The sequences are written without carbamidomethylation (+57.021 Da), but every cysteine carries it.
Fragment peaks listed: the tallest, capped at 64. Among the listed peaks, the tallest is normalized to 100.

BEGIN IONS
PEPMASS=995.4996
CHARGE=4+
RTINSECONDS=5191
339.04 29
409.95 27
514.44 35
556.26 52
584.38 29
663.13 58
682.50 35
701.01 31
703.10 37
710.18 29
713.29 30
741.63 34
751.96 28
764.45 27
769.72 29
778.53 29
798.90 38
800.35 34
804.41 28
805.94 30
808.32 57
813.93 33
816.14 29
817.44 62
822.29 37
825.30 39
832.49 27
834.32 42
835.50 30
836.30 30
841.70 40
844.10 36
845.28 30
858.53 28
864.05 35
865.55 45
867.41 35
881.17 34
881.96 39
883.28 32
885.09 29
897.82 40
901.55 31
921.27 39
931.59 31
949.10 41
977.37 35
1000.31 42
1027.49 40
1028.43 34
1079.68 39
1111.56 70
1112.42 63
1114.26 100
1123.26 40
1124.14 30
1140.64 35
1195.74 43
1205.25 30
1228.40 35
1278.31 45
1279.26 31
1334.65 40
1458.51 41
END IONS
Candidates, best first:
- PERPITIGYISPDFFTHSVSYFIEAPLTHHDYTK (0.90)
Modifications: none; Monoisotopic mass: 3977.9628 Da; Matched intensity: 22%; Backbone bonds with an ion: 11 of 33; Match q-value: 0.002; Observed mass: 3977.969 Da; Cleavage: one end was not made by the enzyme; Order not shown by the fragments: P1-Y9, S11-F15, T16-V19, Y21-F22, E24-A25, P26-L27, H30-K34
Fragment ions:
663.13	y5
800.35	y6
901.55	y7
1111.56	y9
1027.49	b9
514.44	b9²⁺
1140.64	b10
867.41	b15²⁺
1079.68	b19²⁺
1123.26	b20²⁺
1278.31	b22²⁺
1334.65	b23²⁺
858.53	b15-H2O²⁺

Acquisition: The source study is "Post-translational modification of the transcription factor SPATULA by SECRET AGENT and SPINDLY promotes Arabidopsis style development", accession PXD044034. Species sampled: Arabidopsis thaliana. The sample: material: inflorescence. Enzyme: trypsin. MS2 spectra: HCD, acquired on Orbitrap Fusion. Expect fragment mass errors of up to 0.5 m/z.